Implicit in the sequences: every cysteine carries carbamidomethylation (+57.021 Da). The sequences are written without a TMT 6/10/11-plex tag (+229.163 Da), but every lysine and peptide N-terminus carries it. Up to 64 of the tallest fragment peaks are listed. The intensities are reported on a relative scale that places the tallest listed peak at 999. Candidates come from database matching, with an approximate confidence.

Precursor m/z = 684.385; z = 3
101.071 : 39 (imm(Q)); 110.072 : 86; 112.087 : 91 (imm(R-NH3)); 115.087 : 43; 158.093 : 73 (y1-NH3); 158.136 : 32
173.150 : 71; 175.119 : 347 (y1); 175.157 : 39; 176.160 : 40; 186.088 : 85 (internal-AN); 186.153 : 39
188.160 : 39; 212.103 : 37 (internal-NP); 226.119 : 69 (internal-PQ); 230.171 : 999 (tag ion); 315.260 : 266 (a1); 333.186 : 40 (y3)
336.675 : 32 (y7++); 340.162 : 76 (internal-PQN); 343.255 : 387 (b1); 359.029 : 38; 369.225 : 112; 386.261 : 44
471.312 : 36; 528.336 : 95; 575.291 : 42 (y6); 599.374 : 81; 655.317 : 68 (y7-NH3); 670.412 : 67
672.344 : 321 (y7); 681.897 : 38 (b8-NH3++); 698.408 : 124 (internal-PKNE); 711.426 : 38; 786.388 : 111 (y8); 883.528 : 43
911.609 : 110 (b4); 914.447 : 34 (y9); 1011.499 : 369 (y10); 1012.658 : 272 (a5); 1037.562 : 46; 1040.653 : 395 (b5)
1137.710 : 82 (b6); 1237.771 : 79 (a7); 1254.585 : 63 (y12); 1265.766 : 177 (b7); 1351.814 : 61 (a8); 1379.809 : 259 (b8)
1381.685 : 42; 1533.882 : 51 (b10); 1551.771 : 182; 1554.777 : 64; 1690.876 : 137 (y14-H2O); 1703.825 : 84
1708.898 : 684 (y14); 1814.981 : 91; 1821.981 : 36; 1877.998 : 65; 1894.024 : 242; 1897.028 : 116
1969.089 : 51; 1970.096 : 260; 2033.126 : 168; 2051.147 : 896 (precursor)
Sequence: LPKNEPQNPGANSAR - 99%
PTMs: only the fixed ones | Calculated monoisotopic mass: 2050.1325 Da | Matched intensity: 74% | Bond coverage: 11 of 14 | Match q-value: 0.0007 | Protein: Ras-related protein Rab-5A (RAB5A, P20339) | Residues: 181-195 | Observed mass: 2050.133 Da | Stretches of unproven order: P2-K3, A11-N12, S13-A14

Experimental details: Sample from Homo sapiens. Experimental condition: strain: iPSC line with NKX2-1 GFP and SFTPC tdTomato reporters; material: iPSC-derived alveolar epithelial type 2 cells; genotype: doxycycline-inducible KRAS G12D in AAVS1; extract: whole proteome; tmt mix: doxycycline vs vehicle. Digestion was done with trypsin. Measurements were performed with Q Exactive HF-X as the instrument. Fragment peaks have been charge-reduced to 1+ wherever their charge could be determined.